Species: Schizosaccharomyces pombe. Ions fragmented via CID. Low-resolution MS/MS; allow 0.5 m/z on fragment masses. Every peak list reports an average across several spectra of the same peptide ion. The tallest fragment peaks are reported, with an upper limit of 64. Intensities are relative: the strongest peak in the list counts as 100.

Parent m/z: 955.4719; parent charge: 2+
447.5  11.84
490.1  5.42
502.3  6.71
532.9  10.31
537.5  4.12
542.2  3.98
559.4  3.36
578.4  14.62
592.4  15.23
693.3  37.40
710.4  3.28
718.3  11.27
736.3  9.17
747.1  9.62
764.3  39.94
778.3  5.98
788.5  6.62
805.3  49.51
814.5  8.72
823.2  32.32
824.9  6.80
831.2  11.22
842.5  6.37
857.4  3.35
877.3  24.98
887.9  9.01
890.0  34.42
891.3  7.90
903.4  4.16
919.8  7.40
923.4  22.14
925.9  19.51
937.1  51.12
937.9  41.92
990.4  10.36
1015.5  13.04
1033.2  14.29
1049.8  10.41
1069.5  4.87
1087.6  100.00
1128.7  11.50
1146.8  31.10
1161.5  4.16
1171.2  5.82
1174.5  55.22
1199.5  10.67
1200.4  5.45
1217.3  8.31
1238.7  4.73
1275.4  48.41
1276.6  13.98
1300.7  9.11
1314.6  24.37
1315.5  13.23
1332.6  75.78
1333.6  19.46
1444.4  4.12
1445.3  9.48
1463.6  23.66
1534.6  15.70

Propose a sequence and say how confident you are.
  FVEAMGTSPILATGSWDK - secure, 99%

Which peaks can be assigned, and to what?
m/z 578.4: b5
m/z 592.4: y5
m/z 693.3: y6
m/z 718.3: b7-18
m/z 736.3: b7
m/z 747.1: y7-17
m/z 764.3: y7
m/z 805.3: b8-18
m/z 823.2: b8
m/z 877.3: y8
m/z 903.4: b9-17
m/z 990.4: y9
m/z 1015.5: b10-18
m/z 1033.2: b10
m/z 1069.5: y10-18
m/z 1087.6: y10
m/z 1174.5: y11
m/z 1199.5: b12-18
m/z 1200.4: b12-18 M+1
m/z 1217.3: b12
m/z 1275.4: y12
m/z 1276.6: y12 M+1
m/z 1300.7: b13-18
m/z 1314.6: y13-18
m/z 1315.5: y13-18 M+1
m/z 1332.6: y13
m/z 1333.6: y13 M+1
m/z 1463.6: y14
m/z 1534.6: y15

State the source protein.
Poly(A)+ RNA export protein (rae1, P41838), residues 123 to 140.

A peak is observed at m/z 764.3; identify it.
At m/z 764.3: y7, corresponding to the last 7 residues (ATGSWDK), charge 1+.